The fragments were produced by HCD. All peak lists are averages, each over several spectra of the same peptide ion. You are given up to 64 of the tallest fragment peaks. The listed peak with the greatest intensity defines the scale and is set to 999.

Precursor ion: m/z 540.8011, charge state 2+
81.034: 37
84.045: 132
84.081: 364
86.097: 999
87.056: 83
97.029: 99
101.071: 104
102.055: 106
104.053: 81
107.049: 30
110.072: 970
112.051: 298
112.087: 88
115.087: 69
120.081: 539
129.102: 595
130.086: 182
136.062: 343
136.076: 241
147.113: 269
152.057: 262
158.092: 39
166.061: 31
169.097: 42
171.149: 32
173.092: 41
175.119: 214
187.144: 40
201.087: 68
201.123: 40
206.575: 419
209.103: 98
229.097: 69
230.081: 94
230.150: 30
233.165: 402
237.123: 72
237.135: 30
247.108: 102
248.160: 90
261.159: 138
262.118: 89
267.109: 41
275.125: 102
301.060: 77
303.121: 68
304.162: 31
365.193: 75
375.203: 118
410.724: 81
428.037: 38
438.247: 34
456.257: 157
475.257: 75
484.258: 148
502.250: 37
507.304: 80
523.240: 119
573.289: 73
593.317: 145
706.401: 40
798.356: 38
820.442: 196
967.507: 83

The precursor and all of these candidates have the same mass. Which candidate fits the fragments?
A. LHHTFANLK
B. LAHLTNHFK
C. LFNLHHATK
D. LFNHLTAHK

(C)
Number of matched b and y ions: 3 for A, 3 for B, 11 for C and 9 for D.

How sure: firm
Fragment assignments:
147.11  y1
248.16  y2
456.26  y4
593.32  y5
706.40  y6
820.44  y7
410.72  y7++
967.51  y8
484.26  y8++
261.16  b2
375.20  b3
129.10  y1-H2O
130.09  y1-NH3
230.15  y2-H2O
438.25  y4-H2O
475.26  y8-H2O++
233.17  a2
173.09  int. AT
209.10  int. HA
262.12  int. FN
275.13  int. HH
365.19  int. NLH
502.25  int. NLHH
84.08  K-NH3 immonium
86.10  L/I immonium
87.06  N immonium
110.07  H immonium
120.08  F immonium